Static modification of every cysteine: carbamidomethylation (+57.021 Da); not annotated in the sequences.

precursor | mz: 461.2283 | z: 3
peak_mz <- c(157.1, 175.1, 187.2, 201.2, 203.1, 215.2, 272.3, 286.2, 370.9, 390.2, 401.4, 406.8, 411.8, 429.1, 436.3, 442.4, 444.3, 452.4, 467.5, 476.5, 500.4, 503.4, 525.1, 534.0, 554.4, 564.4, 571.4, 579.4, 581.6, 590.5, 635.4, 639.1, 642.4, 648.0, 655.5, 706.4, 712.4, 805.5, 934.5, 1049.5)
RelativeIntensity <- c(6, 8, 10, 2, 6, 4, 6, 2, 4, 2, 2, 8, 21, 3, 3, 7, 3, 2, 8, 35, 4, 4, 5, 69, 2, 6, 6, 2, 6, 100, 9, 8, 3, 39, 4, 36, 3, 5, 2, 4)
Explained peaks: y3 (390.2), y4 (503.4), y6++ (411.8), y7++ (476.5), y8++ (534.0), y9++ (590.5), y10++ (648.0), b2 (203.1), y1-H2O (157.1), y5-NH3 (642.4), y6-NH3 (805.5), y8-NH3 (1049.5)
Proposed sequence: SDLDEYRLQSR - very high, 99%
Mods: none | Molecular formula: C57H92N18O22 | Precursor error: -0.2 ppm | Matched intensity: 64% | Cleavages seen: 7 of 10 | Neutral mass: 1380.663 Da

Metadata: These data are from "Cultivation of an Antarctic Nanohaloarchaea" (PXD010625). The sample: run type: fraction series; organism: Candidatus Nanohaloarchaeum antarcticus with Halorubrum lacusprofundi (enrichment co-culture); material: cells (whole cell protein extract); extract: SDS-PAGE gel slice, in-gel trypsin digest; fraction: gel slice 95-175 kDa. The sample was digested using trypsin. The data come from Orbitrap Fusion Lumos. Expect fragment mass errors of up to 0.5 m/z.